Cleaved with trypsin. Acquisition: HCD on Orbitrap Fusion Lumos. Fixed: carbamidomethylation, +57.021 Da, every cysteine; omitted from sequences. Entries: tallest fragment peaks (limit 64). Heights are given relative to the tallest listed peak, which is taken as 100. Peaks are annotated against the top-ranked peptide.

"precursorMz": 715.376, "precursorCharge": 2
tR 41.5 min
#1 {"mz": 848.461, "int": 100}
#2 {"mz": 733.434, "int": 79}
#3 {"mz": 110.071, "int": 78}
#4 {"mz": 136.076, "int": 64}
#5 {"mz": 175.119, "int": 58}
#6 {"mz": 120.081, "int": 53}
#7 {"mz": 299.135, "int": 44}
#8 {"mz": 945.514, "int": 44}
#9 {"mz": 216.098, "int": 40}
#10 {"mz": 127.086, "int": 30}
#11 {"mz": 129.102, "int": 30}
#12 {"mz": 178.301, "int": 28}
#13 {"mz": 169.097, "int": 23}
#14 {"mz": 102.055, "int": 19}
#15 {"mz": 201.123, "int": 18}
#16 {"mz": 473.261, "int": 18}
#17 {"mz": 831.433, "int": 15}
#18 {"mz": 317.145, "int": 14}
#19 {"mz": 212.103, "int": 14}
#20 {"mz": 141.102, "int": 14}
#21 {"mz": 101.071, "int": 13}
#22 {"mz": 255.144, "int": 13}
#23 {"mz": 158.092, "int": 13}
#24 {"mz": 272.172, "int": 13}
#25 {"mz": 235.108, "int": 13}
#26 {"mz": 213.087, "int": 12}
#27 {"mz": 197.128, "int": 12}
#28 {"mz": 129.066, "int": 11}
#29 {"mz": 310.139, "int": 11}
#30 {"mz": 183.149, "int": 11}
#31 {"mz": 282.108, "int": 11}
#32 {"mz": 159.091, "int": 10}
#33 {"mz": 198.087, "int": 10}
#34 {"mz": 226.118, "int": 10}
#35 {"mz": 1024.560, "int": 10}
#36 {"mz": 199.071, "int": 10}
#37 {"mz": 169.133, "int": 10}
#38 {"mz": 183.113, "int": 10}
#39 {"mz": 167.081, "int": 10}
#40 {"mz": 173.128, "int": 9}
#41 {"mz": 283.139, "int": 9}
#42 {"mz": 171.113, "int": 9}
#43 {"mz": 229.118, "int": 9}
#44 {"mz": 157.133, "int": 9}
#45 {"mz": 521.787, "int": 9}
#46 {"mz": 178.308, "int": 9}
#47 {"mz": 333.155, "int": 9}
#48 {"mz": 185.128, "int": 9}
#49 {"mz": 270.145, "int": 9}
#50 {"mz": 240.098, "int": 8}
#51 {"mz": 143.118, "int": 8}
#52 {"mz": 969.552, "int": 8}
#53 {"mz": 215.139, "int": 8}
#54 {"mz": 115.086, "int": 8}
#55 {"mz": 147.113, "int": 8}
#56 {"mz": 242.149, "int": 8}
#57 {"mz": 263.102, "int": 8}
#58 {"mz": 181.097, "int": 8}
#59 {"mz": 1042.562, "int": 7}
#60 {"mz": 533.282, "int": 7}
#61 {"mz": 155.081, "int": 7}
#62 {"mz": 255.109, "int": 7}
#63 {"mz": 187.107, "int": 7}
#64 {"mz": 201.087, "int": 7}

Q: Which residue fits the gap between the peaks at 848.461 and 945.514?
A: Observed 97.053, residue mass 97.053, matched to proline (P).

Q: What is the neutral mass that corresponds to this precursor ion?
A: That works out to 1428.737 Da: (m/z − 1.00728) × 2.

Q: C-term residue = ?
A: Arginine (R).

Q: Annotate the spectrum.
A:
m/z 101.07: immonium Q
m/z 120.08: immonium F
m/z 141.10: int. AP-CO
m/z 158.09: y_1-NH3+
m/z 169.10: int. AP
m/z 175.12: y_1+
m/z 198.09: b_2-H2O+
m/z 199.07: b_2-NH3+
m/z 213.09: int. PN(deam)
m/z 216.10: b_2+
m/z 242.15: int. QI
m/z 270.15: int. TAP
m/z 299.14: b_3-H2O+
m/z 310.14: int. PPN(deam)
m/z 317.15: b_3+
m/z 333.16: int. GFQ
m/z 473.26: y_8++
m/z 521.79: y_9++
m/z 733.43: y_6+
m/z 831.43: y_7-NH3+
m/z 848.46: y_7+
m/z 945.51: y_8+
m/z 1042.56: y_9+

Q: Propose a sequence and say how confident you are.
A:
- TNTAPPN(deam)GFQILR (prob. 99%)

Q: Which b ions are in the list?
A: b2 and b3.

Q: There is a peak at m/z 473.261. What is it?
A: That's y_8++ at m/z 473.261, in other words the last 8 residues (PNGFQILR), charge 2+.